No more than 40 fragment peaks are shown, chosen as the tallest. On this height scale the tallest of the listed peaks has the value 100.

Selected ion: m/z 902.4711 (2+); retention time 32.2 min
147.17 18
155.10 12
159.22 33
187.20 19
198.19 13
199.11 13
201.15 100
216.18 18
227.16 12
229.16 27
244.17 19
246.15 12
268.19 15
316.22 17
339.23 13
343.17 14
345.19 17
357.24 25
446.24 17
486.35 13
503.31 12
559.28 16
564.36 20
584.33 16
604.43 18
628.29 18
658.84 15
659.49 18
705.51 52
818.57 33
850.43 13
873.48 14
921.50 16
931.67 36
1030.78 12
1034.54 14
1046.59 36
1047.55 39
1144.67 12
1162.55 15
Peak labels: y1 = 147.17, a2 = 201.15, b2 = 229.16, b3-H2O = 339.23, b3 = 357.24, y4-NH3 = 486.35, y4 or a5 = 503.31, y5 = 604.43, y6 = 705.51, y7 = 818.57, b8 = 873.48, y8 = 931.67, y9 = 1030.78, y10 = 1144.67
Sequence: DIQSSENVIITTNEIK, 99%
PTMs: none
Formula: C76H130N20O30
Intensity explained: 45%
Bonds covered: 9 of 15
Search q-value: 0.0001
Organism: Apis mellifera
Neutral mass: 1802.928 Da

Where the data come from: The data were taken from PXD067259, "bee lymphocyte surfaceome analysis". The sample was sourced from Apis mellifera. Conditions of this sample: material: hemocytes; extract: cell-surface tryptic shaving peptides. Enzymatic digestion was performed using trypsin. Instrument: Orbitrap Exploris 240 (fragmentation by HCD). Fragment masses are of low resolution, good to about 0.5 m/z.